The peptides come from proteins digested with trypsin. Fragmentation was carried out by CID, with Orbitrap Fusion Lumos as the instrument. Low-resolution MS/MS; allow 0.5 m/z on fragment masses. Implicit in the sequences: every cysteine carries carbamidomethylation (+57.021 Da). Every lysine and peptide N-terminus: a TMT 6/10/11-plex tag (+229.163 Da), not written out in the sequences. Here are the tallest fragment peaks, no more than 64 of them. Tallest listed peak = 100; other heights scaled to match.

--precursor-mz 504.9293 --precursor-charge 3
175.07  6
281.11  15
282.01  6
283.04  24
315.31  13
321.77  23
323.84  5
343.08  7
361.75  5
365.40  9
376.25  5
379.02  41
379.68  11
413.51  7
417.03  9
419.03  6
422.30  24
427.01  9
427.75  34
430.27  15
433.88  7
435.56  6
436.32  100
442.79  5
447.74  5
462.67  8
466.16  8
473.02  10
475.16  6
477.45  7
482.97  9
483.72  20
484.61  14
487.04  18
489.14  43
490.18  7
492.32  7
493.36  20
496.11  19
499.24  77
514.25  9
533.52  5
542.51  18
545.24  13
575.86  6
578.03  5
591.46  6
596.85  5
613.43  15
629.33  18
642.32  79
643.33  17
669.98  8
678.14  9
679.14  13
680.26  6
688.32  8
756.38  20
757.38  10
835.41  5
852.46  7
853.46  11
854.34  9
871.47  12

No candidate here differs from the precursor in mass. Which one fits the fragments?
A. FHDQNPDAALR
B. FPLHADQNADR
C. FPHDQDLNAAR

A; FHDQNPDAALR.

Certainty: 99%
Interpreted peaks:
436.32	b5 2+
642.32	y6
499.24	prec-H2O 3+
379.02	y7 2+
321.77	y6 2+
756.38	y7
542.51	b7 2+
629.33	b3
643.33	y6 isotope
430.27	y4
613.43	b9 2+
545.24	y5
315.31	b3 2+
871.47	b5
379.68	y10 3+ or b4 2+
514.25	b2
669.98	b10 2+
175.07	y1
442.79	y8 2+